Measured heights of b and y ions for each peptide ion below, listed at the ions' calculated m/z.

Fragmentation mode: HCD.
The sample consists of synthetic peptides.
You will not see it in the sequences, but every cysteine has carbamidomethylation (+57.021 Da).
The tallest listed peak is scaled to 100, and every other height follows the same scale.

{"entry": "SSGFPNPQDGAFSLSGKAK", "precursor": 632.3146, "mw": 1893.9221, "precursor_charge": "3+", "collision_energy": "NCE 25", "m_z": [147.113, 175.071, 232.093, 379.161, 490.298, 653.344, 690.414, 710.365, 758.891, 832.426, 837.483, 860.936, 904.452, 965.541, 1305.680], "i": [1, 5, 7, 8, 1, 20, 2, 4, 100, 3, 1, 16, 1, 3, 3], "annotation": ["y_1", "b_2", "b_3", "b_4", "y_5", "y_13^2+", "y_7", "y_14^2+", "y_15^2+", "y_16^2+", "y_8", "y_17^2+", "y_18^2+", "y_10", "y_13"]}

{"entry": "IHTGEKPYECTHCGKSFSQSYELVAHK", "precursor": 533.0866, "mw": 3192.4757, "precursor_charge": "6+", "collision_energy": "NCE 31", "m_z": [147.113, 178.108, 227.642, 251.150, 284.172, 352.198, 355.209, 409.219, 430.237, 454.277, 473.753, 485.222, 527.607, 538.262, 567.361, 629.282, 660.320, 666.357, 696.404, 727.330, 779.013, 859.467, 876.381, 946.499], "i": [16, 2, 16, 75, 45, 10, 92, 2, 3, 100, 4, 3, 9, 11, 58, 6, 6, 5, 27, 5, 11, 4, 6, 5], "annotation": ["y_1", "y_3^2+", "y_4^2+", "b_2", "y_2", "b_3", "y_3", "b_4", "y_7^2+", "y_4", "y_8^2+", "b_12^3+", "y_14^3+", "b_5", "y_5", "b_16^3+", "y_17^3+", "b_6", "y_6", "b_12^2+", "b_20^3+", "y_7", "b_22^3+", "y_8"]}

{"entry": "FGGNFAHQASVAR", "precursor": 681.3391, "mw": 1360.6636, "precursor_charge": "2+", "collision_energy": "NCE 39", "m_z": [175.119, 205.097, 246.156, 262.119, 345.224, 376.162, 384.709, 420.228, 432.257, 493.762, 503.294, 523.230, 550.783, 579.294, 607.805, 631.352, 731.326, 768.411, 839.448, 859.385, 930.422, 986.517, 1017.454, 1100.560, 1157.581, 1214.603], "i": [61, 44, 19, 36, 11, 35, 48, 10, 33, 6, 81, 8, 3, 5, 11, 100, 8, 96, 66, 3, 1, 19, 2, 3, 4, 5], "annotation": ["y_1", "b_2", "y_2", "b_3", "y_3", "b_4", "y_7^2+", "y_8^2+", "y_4", "y_9^2+", "y_5", "b_5", "y_10^2+", "y_11^2+", "y_12^2+", "y_6", "b_7", "y_7", "y_8", "b_8", "b_9", "y_9", "b_10", "y_10", "y_11", "y_12"]}

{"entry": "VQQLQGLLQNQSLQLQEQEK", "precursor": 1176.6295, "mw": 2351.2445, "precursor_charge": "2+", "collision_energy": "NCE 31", "m_z": [147.113, 228.134, 276.155, 356.193, 404.214, 469.277, 533.257, 597.336, 654.357, 661.315, 767.441, 774.399, 878.465, 880.525, 902.458, 942.495, 1008.584, 1015.542, 1102.574, 1122.627, 1230.632, 1250.685, 1337.717, 1344.675, 1450.801, 1472.734, 1585.818, 1698.902, 1755.924, 1883.982, 1997.066], "i": [5, 65, 11, 100, 22, 36, 44, 14, 17, 46, 22, 54, 4, 11, 35, 2, 5, 21, 35, 2, 14, 3, 1, 34, 1, 23, 29, 5, 23, 5, 2], "annotation": ["y_1", "b_2", "y_2", "b_3", "y_3", "b_4", "y_4", "b_5", "b_6", "y_5", "b_7", "y_6", "y_15^2+", "b_8", "y_7", "y_16^2+", "b_9", "y_8", "y_9", "b_10", "y_10", "b_11", "b_12", "y_11", "b_13", "y_12", "y_13", "y_14", "y_15", "y_16", "y_17"]}

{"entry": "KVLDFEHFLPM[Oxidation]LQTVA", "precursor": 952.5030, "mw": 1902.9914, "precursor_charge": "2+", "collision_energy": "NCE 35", "m_z": [189.123, 228.171, 341.255, 418.230, 456.282, 508.764, 565.306, 603.350, 613.832, 687.350, 732.393, 743.892, 775.402, 807.921, 869.452, 1016.520, 1129.604, 1172.613, 1226.657, 1373.692], "i": [8, 9, 6, 5, 12, 9, 16, 7, 16, 45, 10, 14, 9, 10, 21, 39, 100, 7, 5, 5], "annotation": ["y_2", "b_2", "b_3", "y_4", "b_4", "b_8^2+", "b_9^2+", "b_5", "b_10^2+", "b_11^2+", "b_6", "b_12^2+", "y_7", "b_13^2+", "b_7", "b_8", "b_9", "y_10", "b_10", "b_11"]}

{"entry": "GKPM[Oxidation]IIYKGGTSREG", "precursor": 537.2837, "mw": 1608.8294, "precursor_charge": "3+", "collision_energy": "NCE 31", "m_z": [181.095, 186.124, 275.135, 396.204, 410.225, 448.215, 474.273, 477.736, 502.784, 534.278, 543.296, 549.263, 590.820, 606.284, 656.380, 663.306, 712.864, 791.401, 819.443, 947.538, 954.464, 1067.548, 1180.632], "i": [1, 23, 1, 5, 1, 1, 1, 4, 1, 3, 2, 2, 7, 6, 4, 35, 100, 7, 4, 1, 7, 3, 3], "annotation": ["y_3^2+", "b_2", "y_5^2+", "y_8^2+", "b_7^2+", "y_4", "b_8^2+", "y_9^2+", "b_9^2+", "y_10^2+", "b_5", "y_5", "y_11^2+", "y_6", "b_6", "y_7", "y_13^2+", "y_8", "b_7", "b_8", "y_9", "y_10", "y_11"]}

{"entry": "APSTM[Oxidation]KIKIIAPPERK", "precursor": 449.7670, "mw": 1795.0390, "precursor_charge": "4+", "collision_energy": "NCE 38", "m_z": [147.113, 152.111, 169.097, 256.129, 265.158, 303.214, 313.685, 329.528, 349.203, 357.177, 405.745, 423.253, 432.257, 437.247, 462.287, 493.789, 504.212, 514.313, 526.335, 529.309, 543.324, 550.331, 585.849, 626.362, 632.307, 697.399, 720.442, 745.391, 810.483, 873.486, 923.567, 986.570, 1051.662, 1164.746], "i": [6, 2, 13, 1, 6, 11, 44, 1, 2, 1, 1, 1, 11, 6, 2, 7, 1, 1, 1, 100, 1, 9, 1, 52, 1, 17, 1, 1, 9, 1, 4, 1, 2, 1], "annotation": ["y_1", "y_2^2+", "b_2", "b_3", "y_4^2+", "y_2", "y_5^2+", "b_9^3+", "y_6^2+", "b_4", "y_7^2+", "b_12^3+", "y_3", "b_8^2+", "y_8^2+", "b_9^2+", "b_5", "y_13^3+", "y_9^2+", "y_4", "y_14^3+", "b_10^2+", "b_11^2+", "y_5", "b_6", "y_6", "y_12^2+", "b_7", "y_7", "b_8", "y_8", "b_9", "y_9", "y_10"]}